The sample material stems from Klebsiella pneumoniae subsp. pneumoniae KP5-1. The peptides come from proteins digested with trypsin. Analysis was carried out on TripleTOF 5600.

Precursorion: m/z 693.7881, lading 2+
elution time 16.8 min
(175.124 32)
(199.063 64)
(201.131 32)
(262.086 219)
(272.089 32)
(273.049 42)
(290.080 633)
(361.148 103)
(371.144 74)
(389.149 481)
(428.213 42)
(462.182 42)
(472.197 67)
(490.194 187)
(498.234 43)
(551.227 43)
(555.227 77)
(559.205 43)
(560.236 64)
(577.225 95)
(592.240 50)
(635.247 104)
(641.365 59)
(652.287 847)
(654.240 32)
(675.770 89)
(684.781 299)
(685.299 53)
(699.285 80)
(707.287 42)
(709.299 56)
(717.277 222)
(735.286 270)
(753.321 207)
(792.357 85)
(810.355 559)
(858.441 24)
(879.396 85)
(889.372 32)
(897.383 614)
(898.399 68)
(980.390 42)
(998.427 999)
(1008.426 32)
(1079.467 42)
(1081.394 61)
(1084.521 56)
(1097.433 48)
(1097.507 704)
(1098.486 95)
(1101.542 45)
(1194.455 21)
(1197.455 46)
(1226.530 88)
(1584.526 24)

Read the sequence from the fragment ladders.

At charge 2+, a precursor m/z of 693.7881 gives a neutral mass of 1385.562 Da.

Starting from water plus a proton (19.018), the y series reads from the C-terminus:
y1 175.124: +156.106 = R
y ion 555.227: +380.103 = an unresolved gap
y ion 652.287: +97.060 = P
y ion 753.321: +101.034 = T
y ion 810.355: +57.034 = G
y ion 897.383: +87.028 = S
y ion 998.427: +101.044 = T
y ion 1097.507: +99.080 = V
y ion 1226.530: +129.023 = E
Gap from the last y ion to MH+: 160.04 = C(+57.02)

b series, reading in from the N-terminus, initial value a proton (1.007):
b2 290.080: +289.073 = a gap (could be C(+57.02) + E, in either order)
b3 389.149: +99.069 = V
b4 490.194: +101.045 = T
b5 577.225: +87.031 = S
b7 735.286: +158.061 = a gap (could be A + S, or G + T, in either order)
b9 889.372: +154.086 = a gap (could be G + P, in either order)
Spacing between the final b ion and MH+ minus water: 479.19 = an unresolved gap

Joining the ladders at b 889.372 and y 555.227: 57.02 = G
Joining the ladders at b 889.372 and y 175.124: 323.08 = a gap (could be C(+57.02) + Y, in either order)

Result: C(cam)EVTSGTPG[323.08]R, incomplete where a mass is shown.

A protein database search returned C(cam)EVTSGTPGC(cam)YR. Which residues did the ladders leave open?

The gap of 323.08 is C(cam)Y, calculated 323.094.
The peptide's calculated mass is 1385.570 Da.

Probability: 99%
Ions assigned:
* 998.43 = y9
* 652.29 = y5
* 1097.51 = y10
* 290.08 = b2
* 897.38 = y8
* 810.36 = y7
* 389.15 = b3
* 684.78 = parent-H2O 2+
* 735.29 = b7
* 717.28 = b7-H2O
* 262.09 = a2
* 753.32 = y6
* 490.19 = b4
* 635.25 = y5-NH3
* 361.15 = a3
* 577.23 = b5
* 1226.53 = y11
* 792.36 = y7-H2O
* 879.40 = y8-H2O
* 555.23 = y4
* 371.14 = b3-H2O
* 898.40 = y8 isotope
* 472.20 = b4-H2O
* 685.30 = parent-NH3 2+
* 559.21 = b5-H2O
* 980.39 = y9-H2O
* 1079.47 = y10-H2O
* 175.12 = y1
* 889.37 = b9
* 1194.46 = b11-H2O